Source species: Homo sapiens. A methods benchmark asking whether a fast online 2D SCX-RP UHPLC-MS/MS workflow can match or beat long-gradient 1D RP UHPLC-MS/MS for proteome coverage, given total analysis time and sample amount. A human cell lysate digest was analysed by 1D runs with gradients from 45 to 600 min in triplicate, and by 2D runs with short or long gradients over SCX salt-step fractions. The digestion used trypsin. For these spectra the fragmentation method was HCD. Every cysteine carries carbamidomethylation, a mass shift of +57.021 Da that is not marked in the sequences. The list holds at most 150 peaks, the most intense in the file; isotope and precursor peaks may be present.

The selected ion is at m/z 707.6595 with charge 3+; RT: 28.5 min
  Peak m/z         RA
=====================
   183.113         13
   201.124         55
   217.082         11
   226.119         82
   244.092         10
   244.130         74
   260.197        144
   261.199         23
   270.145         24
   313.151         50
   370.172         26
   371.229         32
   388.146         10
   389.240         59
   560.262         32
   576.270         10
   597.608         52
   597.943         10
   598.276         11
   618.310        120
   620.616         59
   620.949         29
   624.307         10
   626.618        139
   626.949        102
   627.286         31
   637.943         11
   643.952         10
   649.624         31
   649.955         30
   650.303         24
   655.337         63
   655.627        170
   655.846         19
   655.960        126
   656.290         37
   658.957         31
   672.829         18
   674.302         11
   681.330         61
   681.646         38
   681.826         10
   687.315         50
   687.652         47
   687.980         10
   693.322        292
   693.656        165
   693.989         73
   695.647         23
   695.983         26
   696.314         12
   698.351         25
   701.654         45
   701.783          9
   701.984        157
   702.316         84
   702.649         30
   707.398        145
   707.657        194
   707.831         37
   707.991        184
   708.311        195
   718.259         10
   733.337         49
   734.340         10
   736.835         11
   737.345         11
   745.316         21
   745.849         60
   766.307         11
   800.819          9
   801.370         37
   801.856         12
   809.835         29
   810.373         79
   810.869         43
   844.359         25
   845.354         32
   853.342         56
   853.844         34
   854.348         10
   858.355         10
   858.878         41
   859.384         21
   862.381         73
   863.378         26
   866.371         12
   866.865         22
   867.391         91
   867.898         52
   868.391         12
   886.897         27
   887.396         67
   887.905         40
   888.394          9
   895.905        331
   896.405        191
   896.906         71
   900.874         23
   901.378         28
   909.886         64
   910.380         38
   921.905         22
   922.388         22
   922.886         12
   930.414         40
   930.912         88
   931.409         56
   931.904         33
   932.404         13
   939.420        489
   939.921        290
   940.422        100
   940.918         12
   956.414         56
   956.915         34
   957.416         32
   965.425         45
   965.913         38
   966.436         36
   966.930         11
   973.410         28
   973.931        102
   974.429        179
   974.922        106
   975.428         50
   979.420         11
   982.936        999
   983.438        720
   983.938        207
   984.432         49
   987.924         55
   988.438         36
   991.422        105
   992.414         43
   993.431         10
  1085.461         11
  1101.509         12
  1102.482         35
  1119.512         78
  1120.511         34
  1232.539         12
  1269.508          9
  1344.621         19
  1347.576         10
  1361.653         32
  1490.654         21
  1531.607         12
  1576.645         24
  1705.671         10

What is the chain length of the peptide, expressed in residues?
Number of residues: 18.

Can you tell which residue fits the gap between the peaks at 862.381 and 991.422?
They sit 129.041 apart, and that matches glutamate (E) (residue mass 129.043).

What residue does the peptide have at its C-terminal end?
K, lysine.

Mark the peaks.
{"982.94": "y17^2+", "983.44": "y17^2+ isotope", "939.42": "y16^2+", "895.91": "y15^2+", "939.92": "y16^2+ isotope", "983.94": "y17^2+ 2nd isotope", "707.66": "prec^3+", "896.41": "y15^2+ isotope", "707.99": "prec^3+ isotope", "974.43": "y17-17^2+", "655.63": "y17^3+", "701.98": "prec-17^3+", "260.20": "y2", "626.62": "y16^3+", "655.96": "y17^3+ isotope", "618.31": "y5", "974.92": "y17-17^2+ isotope", "991.42": "y8", "973.93": "y17-18^2+", "626.95": "y16^3+ isotope", "940.42": "y16^2+ 2nd isotope", "867.39": "y14^2+", "930.91": "y16-17^2+", "702.32": "prec-17^3+ isotope", "226.12": "b2-18", "810.37": "y13^2+", "1119.51": "y9", "244.13": "b2", "862.38": "y7", "896.91": "y15^2+ 2nd isotope", "887.40": "y15-17^2+", "681.33": "y11^2+", "745.85": "y12^2+", "389.24": "y3", "931.41": "y16-17^2+ isotope", "987.92": "b17^2+", "597.61": "y15^3+", "867.90": "y14^2+ isotope", "313.15": "b3-18", "975.43": "y17-17^2+ 2nd isotope", "733.34": "y6", "984.43": "y17^2+ 3rd isotope", "701.65": "prec-18^3+", "810.87": "y13^2+ isotope", "858.88": "y14-17^2+", "930.41": "y16-18^2+", "887.91": "y15-17^2+ isotope", "801.37": "y13-18^2+", "656.29": "y17^3+ 2nd isotope", "1102.48": "y9-17", "1120.51": "y9 isotope", "931.90": "y16-17^2+ 2nd isotope", "371.23": "y3-18", "560.26": "y9^2+", "1361.65": "y11", "845.35": "y7-17", "627.29": "y16^3+ 2nd isotope", "702.65": "prec-17^3+ 2nd isotope", "973.41": "y8-18", "886.90": "y15-18^2+", "370.17": "b4-18", "863.38": "y7 isotope", "844.36": "y7-18", "261.20": "y2 isotope", "922.39": "b16-18^2+", "866.87": "b15^2+", "859.38": "y14-17^2+ isotope", "1344.62": "y11-17", "932.40": "y16-17^2+ 3rd isotope", "940.92": "y16^2+ 3rd isotope", "801.86": "y13-17^2+", "1101.51": "y9-18", "922.89": "b16-18^2+ isotope", "979.42": "b17-17^2+", "598.28": "y15^3+ 2nd isotope", "597.94": "y15^3+ isotope", "681.83": "y11^2+ isotope", "624.31": "y10^2+", "244.09": "NE internal", "388.15": "SGNE internal", "734.34": "y6 isotope", "858.36": "b15-17^2+"}

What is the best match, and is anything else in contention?
[Carbamyl]-LSSGNEENKKEEDNDEIK (99%)